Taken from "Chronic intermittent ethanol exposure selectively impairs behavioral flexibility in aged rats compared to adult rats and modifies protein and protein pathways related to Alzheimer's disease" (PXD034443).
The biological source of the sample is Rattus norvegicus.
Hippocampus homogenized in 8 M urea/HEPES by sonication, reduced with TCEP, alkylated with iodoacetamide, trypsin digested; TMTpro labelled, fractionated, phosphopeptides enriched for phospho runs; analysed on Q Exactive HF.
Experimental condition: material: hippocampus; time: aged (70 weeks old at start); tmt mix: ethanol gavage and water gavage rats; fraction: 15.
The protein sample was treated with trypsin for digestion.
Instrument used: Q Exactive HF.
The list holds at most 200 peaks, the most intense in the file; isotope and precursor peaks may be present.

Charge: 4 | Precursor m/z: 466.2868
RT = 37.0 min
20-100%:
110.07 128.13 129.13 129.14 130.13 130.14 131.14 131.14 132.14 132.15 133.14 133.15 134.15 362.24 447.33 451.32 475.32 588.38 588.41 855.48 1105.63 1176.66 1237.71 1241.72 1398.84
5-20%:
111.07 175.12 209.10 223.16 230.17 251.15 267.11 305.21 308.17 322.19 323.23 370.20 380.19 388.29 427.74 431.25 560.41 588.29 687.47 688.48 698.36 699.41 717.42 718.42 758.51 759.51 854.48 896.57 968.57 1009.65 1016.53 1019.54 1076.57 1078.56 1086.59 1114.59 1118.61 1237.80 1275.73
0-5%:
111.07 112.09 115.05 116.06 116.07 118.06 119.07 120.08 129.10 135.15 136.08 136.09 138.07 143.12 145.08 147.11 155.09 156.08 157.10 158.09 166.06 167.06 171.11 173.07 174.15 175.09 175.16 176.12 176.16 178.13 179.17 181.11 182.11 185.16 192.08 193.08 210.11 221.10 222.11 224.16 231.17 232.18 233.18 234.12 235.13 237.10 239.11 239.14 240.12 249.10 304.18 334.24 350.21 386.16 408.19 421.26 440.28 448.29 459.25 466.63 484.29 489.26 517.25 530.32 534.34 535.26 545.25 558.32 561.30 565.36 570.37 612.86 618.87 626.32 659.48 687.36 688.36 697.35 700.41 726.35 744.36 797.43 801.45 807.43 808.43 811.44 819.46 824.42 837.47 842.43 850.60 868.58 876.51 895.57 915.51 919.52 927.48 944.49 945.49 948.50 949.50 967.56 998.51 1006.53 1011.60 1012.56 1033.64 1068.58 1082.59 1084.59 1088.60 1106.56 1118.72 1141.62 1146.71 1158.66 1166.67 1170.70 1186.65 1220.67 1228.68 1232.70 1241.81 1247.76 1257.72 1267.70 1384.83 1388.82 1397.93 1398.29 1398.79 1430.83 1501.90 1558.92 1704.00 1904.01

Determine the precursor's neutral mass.
Evaluating 4 × (m/z − 1.00728) gives 1861.118 Da.

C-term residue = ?
It is lysine (K).

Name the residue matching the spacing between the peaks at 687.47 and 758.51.
The distance between the peaks is 71.04, which fits the residue mass of alanine (A), 71.04.

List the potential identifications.
  (+304.21)-GLLVAHLHEHK(+304.21) - 0.99

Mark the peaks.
[(110.07, "imm(H)"), (111.07, "imm(H) isotope"), (128.13, "reporter"), (129.13, "reporter"), (129.14, "reporter"), (130.13, "reporter"), (130.14, "reporter"), (131.14, "reporter"), (131.14, "reporter"), (132.14, "reporter"), (132.15, "reporter"), (133.14, "reporter"), (133.15, "reporter"), (134.15, "reporter"), (135.15, "reporter"), (143.12, "internal VA-CO"), (171.11, "internal VA"), (181.11, "internal AH-CO"), (182.11, "internal AH-CO isotope"), (209.10, "internal AH"), (210.11, "internal AH isotope"), (223.16, "internal HL-CO"), (224.16, "internal HL-CO isotope"), (239.11, "internal HE-CO"), (240.12, "internal HE-CO isotope"), (249.10, "internal HE-H2O"), (251.15, "internal HL"), (267.11, "internal HE"), (305.21, "tag ion"), (308.17, "internal VAH"), (322.19, "internal AHL"), (334.24, "a1"), (350.21, "y3-H2O²⁺"), (362.24, "b1"), (380.19, "internal LHE"), (421.26, "internal LVAH"), (427.74, "y4²⁺"), (447.33, "a2"), (448.29, "b6²⁺"), (451.32, "y1"), (459.25, "internal AHLH"), (475.32, "b2"), (484.29, "y5²⁺"), (517.25, "internal HLHE"), (560.41, "a3"), (570.37, "y2-H2O"), (588.38, "y2"), (588.41, "b3"), (659.48, "a4"), (687.47, "b4"), (699.41, "y3-H2O"), (700.41, "y3-H2O isotope"), (717.42, "y3"), (718.42, "y3 isotope"), (758.51, "b5"), (854.48, "y4"), (895.57, "b6"), (967.56, "y5")]

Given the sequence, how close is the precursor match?
Error in ppm: -0.1 (calculated m/z 466.2869).

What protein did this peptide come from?
Phosphoinositide 3-kinase regulatory subunit 4 (Pik3r4, P0C0R5), residues 983 to 993.

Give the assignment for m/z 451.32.
The annotation at m/z 451.32 is y1, which stands for the last residue (K), charge 1+.

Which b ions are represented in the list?
b1, b2, b3, b4, b5 and b6.